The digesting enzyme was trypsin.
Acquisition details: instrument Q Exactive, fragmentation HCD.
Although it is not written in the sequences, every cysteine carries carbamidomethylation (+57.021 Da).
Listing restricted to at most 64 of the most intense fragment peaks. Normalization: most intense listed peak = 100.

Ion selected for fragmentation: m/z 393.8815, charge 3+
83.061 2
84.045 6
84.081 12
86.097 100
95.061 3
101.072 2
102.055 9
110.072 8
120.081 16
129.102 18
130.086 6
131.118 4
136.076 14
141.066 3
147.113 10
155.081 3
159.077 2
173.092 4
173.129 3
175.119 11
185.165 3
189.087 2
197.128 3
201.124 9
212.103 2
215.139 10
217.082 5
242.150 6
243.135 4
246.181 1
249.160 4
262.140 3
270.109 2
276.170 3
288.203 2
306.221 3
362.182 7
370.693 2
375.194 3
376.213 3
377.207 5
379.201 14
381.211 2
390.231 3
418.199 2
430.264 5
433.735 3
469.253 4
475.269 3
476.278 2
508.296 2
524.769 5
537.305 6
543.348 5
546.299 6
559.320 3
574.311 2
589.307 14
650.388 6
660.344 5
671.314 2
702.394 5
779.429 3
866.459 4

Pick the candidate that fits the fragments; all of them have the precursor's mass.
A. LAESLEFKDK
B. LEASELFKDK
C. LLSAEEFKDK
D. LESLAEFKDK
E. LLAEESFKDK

It is B, LEASELFKDK. Count of matched b and y ions: 7 for A, 10 for B, 4 for C, 6 for D and 4 for E.

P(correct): 0.99
Identified fragments: 84.045 [immonium E-H2O] | 84.081 [immonium K-NH3] | 86.097 [immonium L/I] | 102.055 [immonium E] | 120.081 [immonium F] | 129.102 [y1-H2O] | 130.086 [y1-NH3] | 141.066 [int AS-H2O] | 147.113 [y1] | 159.077 [int AS] | 189.087 [int SE-CO] | 215.139 [a2] | 217.082 [int SE] | 243.135 [b2] | 262.140 [y2] | 276.170 [int FK] | 381.211 [y6-H2O²⁺] | 390.231 [y3] | 433.735 [y7²⁺] | 469.253 [y8²⁺] | 524.769 [y9-H2O²⁺] | 537.305 [y4] | 650.388 [y5] | 779.429 [y6] | 866.459 [y7]